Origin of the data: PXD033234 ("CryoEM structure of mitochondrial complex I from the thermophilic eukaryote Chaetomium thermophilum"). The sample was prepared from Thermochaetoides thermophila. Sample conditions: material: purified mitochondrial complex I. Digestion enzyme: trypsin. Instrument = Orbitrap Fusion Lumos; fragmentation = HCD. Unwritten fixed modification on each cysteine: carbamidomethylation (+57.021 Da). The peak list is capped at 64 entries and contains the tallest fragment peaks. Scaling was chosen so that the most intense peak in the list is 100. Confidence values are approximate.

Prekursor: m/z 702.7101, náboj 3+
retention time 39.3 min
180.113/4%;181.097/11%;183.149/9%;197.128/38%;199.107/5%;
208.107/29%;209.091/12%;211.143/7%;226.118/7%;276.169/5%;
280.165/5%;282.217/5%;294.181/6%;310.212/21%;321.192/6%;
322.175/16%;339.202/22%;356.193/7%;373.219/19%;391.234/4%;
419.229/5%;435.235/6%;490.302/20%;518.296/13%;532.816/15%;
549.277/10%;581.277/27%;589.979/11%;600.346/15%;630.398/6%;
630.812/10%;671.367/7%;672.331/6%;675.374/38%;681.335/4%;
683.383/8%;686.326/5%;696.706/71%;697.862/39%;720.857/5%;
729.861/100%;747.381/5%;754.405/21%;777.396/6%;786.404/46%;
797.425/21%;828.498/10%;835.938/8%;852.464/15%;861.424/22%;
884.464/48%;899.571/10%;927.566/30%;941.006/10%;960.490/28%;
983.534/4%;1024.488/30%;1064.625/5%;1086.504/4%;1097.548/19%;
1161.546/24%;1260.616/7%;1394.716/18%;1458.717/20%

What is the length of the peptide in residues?
Number of residues: 19.

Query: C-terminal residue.
Arginine (R)

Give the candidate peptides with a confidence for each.
  QPIPVLPTVHYNM(ox)GGIPTR 0.99

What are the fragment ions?
int PT-H2O: 181.097
int PI-CO: 183.149
int PV: 197.128
int PT: 199.107
b2-H2O+: 208.107
b2-NH3+: 209.091
int PI: 211.143
b2+: 226.118
y2+: 276.169
int IPV: 310.212
b3-H2O+: 321.192
b3-NH3+: 322.175
b3+: 339.202
y3-NH3+: 356.193
y3+: 373.219
b4-NH3+: 419.229
int PTVH: 435.235
b5-NH3+: 518.296
b10-H2O++: 532.816
y10-CH4SO++: 549.277
y10++: 581.277
y16+++: 589.979
y6+: 600.346
b6-H2O+: 630.398
y11++: 630.812
b12-H2O++: 671.367
y12-H2O++: 672.331
y12++: 681.335
y7-CH4SO+: 683.383
p-H2O+++: 696.706
y13-CH4SO++: 697.862
y13-H2O++: 720.857
y13++: 729.861
y7+: 747.381
y14-CH4SO++: 754.405
y14-H2O++: 777.396
y14++: 786.404
y8-CH4SO+: 797.425
b8-H2O+: 828.498
y15++: 835.938
y16-CH4SO++: 852.464
y8+: 861.424
y16++: 884.464
b9-H2O+: 927.566
y17++: 941.006
y9-CH4SO+: 960.490
y9+: 1024.488
b10-H2O+: 1064.625
y10-CH4SO+: 1097.548
y10+: 1161.546
y11+: 1260.616
y13-CH4SO+: 1394.716
y13+: 1458.717